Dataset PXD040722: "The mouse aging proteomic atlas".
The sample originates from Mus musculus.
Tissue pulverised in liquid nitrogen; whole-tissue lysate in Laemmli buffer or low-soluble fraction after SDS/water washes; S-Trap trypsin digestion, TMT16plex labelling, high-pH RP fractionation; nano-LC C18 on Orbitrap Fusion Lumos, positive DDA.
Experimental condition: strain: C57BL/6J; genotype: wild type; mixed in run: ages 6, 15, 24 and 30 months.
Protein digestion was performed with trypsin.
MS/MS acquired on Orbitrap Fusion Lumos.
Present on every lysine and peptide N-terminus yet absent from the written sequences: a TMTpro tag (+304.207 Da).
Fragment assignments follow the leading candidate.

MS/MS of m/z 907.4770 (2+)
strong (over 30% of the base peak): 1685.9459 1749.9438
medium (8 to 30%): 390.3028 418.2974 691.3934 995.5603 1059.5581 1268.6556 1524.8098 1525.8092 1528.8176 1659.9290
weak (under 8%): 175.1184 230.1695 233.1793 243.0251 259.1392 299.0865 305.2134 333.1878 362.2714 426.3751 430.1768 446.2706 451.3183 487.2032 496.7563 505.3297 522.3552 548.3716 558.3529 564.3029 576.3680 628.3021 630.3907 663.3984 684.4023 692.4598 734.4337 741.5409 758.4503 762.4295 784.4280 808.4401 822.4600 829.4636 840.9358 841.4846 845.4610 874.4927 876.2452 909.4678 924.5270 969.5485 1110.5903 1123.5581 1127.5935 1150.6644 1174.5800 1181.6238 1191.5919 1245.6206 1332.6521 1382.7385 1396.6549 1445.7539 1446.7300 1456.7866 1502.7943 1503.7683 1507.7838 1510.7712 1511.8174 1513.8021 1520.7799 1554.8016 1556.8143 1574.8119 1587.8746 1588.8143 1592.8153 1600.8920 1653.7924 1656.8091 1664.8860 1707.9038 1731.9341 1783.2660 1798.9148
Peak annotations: 175.1184 y1 +R | 333.1878 y3 +GT | 446.2706 y4 +L | 630.3907 y6 +AL | 758.4503 y7 +Q | 1123.5581 y10 +AM[+15.9949]M[+15.9949] | 1396.6549 y13 +SAD | 418.2974 b1 +I | 505.3297 b2 +S | 576.3680 b3 +A | 691.3934 b4 +D | 762.4295 b5 +A | 909.4678 b6 +M[+15.9949] | 259.1392 y2-17 | 841.4846 y8-64 | 1059.5581 y10-64 | 1174.5800 y11-64 | 1245.6206 y12-64 | 1332.6521 y13-64 | 558.3529 b3-18 | 1191.5919 b9-64 | 1520.7799 b12-18 | 390.3028 a1 | 548.3716 a3 | 663.3984 a4 | 734.4337 a5 | 305.2134 intact tag
Shortlist:
1. ISADAM[+15.9949]M[+15.9949]QALLGTR (prob. 99%)
Chemical formula: C69[13C]7H133N19[15N]2O25S2
Calculated mass: 1812.9398 Da
Bonds covered: 11 of 13
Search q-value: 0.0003
Species: Mus musculus
Neutral mass: 1812.939 Da